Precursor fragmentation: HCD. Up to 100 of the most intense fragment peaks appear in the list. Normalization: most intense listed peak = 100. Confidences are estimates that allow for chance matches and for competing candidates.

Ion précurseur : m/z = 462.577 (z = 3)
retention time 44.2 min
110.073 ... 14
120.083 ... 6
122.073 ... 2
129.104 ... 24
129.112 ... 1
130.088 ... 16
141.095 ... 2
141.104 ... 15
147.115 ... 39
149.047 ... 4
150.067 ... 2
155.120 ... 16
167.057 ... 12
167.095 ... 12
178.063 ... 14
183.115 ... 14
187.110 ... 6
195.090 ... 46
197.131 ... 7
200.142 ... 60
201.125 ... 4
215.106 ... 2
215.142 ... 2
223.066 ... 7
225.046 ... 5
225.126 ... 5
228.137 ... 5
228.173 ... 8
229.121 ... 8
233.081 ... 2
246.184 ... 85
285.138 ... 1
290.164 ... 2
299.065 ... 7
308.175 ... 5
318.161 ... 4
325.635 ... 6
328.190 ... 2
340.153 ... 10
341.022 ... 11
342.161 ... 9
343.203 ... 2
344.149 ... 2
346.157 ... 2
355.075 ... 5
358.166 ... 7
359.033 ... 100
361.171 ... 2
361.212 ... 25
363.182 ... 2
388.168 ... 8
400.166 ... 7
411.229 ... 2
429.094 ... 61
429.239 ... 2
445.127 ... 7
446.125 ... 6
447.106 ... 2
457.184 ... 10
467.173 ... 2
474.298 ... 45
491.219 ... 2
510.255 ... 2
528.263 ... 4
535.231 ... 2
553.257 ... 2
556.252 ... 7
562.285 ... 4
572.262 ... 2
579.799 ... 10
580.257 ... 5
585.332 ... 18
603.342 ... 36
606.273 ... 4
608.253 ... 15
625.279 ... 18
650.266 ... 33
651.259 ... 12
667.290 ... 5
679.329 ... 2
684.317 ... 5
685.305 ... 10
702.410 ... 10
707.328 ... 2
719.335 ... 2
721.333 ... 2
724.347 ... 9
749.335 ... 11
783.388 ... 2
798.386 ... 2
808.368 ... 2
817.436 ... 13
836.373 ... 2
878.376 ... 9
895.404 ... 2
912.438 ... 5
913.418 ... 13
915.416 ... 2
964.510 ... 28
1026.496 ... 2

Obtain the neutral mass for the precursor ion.
A neutral mass of 1384.709 Da follows from (m/z − 1.00728) × 3.

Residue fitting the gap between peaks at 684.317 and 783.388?
The spacing of 99.071 matches valine (V), whose residue mass is 99.068.

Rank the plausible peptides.
* NIGHFDVEIDVK (confidence 0.99)

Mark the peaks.
110.073 = imm. H | 120.083 = imm. F | 129.104 = y1-18 | 130.088 = y1-17 | 147.115 = y1 | 200.142 = a2 | 228.137 = b2 | 228.173 = y2-18 | 246.184 = y2 | 308.175 = IGH internal | 328.190 = IDV internal | 340.153 = EID-18 internal | 342.161 = GHF internal | 343.203 = y3-18 | 344.149 = DVE internal | 358.166 = EID internal | 361.212 = y3 | 400.166 = HFD internal | 474.298 = y4 | 491.219 = FDVE internal | 579.799 = y10^2 | 585.332 = y5-18 | 603.342 = y5 | 667.290 = b6-17 | 684.317 = b6 | 702.410 = y6 | 783.388 = b7 | 817.436 = y7 | 895.404 = b8-17 | 912.438 = b8 | 964.510 = y8

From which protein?
Adenosylhomocysteinase (AHCY, P23526), residues 298 to 309.

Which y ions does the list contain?
y1, y2, y3, y4, y5, y6, y7, y8 and y10.